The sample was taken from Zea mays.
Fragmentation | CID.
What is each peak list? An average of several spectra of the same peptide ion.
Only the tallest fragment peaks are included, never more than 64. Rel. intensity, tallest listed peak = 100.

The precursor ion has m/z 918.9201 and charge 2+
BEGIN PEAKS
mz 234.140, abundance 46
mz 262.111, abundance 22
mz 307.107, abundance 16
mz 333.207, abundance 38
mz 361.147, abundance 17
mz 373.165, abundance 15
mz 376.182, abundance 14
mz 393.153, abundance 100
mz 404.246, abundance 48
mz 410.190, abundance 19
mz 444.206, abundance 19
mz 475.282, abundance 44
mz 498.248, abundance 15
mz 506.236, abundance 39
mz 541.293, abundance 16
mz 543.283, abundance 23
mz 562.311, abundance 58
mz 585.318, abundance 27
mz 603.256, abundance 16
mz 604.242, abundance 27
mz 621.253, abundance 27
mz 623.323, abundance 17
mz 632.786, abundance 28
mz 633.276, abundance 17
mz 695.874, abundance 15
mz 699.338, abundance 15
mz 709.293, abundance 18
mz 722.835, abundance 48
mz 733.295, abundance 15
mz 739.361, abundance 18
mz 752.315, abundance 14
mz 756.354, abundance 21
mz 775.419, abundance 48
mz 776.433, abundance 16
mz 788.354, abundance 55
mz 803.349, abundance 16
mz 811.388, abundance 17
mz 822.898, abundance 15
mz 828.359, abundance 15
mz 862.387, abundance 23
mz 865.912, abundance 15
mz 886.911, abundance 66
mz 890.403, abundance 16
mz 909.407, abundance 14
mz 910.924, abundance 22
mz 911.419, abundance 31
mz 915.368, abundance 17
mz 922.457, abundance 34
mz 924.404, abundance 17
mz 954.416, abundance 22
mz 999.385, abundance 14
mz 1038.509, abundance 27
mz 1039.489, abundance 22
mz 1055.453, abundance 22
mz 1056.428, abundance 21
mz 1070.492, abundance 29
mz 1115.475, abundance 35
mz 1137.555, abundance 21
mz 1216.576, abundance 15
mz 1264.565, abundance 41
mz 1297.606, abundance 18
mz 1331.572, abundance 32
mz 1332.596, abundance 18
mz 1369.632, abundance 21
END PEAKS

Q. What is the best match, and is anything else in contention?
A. NFMIDFM[Oxidation]M[Oxidation]GGVSAAVSK, 0.99

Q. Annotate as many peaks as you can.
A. 234.140 [y2]; 333.207 [y3]; 404.246 [y4]; 475.282 [y5]; 562.311 [y6]; 775.419 [y9]; 922.457 [y10]; 1216.576 [y12]; 1331.572 [y13]; 722.835 [y14²⁺]; 788.354 [y15²⁺]; 262.111 [b2]; 393.153 [b3]; 506.236 [b4]; 621.253 [b5]; 915.368 [b7]; 756.354 [y15-CH4SO²⁺]; 603.256 [b5-H2O]; 604.242 [b5-NH3]; 886.911 [precursor-CH4SO²⁺]; 361.147 [int. M[Oxidation]GGV]; 376.182 [int. IDF]; 776.433 [y9 isotope]; 1332.596 [y13 isotope]

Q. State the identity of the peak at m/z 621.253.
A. Ion: b5. m/z: 621.253. Corresponds to the first 5 residues (NFMID), charge 1+.